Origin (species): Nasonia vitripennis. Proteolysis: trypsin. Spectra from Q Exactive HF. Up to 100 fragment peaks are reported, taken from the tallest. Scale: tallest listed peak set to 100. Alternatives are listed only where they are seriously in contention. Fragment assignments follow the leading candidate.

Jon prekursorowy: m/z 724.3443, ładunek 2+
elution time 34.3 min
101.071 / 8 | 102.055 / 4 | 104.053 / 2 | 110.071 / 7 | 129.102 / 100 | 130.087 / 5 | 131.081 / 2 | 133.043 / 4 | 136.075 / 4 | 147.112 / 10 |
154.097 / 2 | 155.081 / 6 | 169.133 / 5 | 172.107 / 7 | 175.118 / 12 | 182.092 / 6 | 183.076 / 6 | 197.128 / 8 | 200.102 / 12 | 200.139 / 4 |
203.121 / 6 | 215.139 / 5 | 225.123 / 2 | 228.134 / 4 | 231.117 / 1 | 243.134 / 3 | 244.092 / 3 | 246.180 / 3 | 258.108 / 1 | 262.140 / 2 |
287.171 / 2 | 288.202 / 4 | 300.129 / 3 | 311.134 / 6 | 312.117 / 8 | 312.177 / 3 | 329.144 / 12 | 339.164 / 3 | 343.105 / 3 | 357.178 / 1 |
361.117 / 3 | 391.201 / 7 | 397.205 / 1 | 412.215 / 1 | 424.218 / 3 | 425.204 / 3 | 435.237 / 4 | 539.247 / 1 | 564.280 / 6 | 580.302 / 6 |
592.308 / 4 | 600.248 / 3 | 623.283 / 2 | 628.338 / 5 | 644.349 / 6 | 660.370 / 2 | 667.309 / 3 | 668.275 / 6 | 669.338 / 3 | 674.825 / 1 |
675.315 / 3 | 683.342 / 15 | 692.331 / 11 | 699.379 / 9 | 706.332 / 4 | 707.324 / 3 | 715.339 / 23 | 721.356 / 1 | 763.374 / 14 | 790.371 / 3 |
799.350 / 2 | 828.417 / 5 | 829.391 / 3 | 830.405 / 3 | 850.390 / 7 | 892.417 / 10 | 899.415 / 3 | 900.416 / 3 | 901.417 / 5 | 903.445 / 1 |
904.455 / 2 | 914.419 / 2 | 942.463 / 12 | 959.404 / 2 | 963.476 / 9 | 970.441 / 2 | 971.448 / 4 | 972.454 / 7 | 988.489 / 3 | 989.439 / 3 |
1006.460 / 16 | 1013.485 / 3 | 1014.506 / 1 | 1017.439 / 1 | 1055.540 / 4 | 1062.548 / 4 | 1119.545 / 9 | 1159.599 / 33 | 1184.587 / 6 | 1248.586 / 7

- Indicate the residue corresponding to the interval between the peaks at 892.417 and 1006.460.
  Taking the difference yields 114.043, in agreement with asparagine (N), residue mass 114.043.

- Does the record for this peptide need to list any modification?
  Yes, it has oxidation on M10.

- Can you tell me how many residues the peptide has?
  A total of 12 residues.

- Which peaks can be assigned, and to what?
  a1 101.07; Imm-E 102.06; Imm-M 104.05; a2 172.11; y1 175.12; b2-H2O 182.09; b2-NH3 183.08; b2 200.10; y2 288.20; b3-H2O 311.13; b3-NH3 312.12; b3 329.14; int(ELN-H2O) 339.16; int(ELN) 357.18; b4-H2O 424.22; b4-NH3 425.20; y3 435.24; b5-NH3 539.25; y4 564.28; y5-CH4SO 628.34; b6-H2O 667.31; y5-NH3 675.32; y5 692.33; y6-CH4SO 699.38; precursor-H2O²⁺ 715.34; y6 763.37; y7-CH4SO 828.42; y7 892.42; y8-CH4SO 942.46; y8-NH3 989.44; y8 1006.46; y9-CH4SO 1055.54; y9 1119.55; y10-CH4SO 1184.59; y10 1248.59

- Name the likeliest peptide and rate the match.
  QAELNEAQEM[Oxidation]IR - confident

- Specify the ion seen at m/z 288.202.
  For m/z 288.202, the assignment is y2: the last 2 residues (IR), charge 1+.

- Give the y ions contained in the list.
  y1, y2, y3, y4, y5, y6, y7, y8, y9 and y10.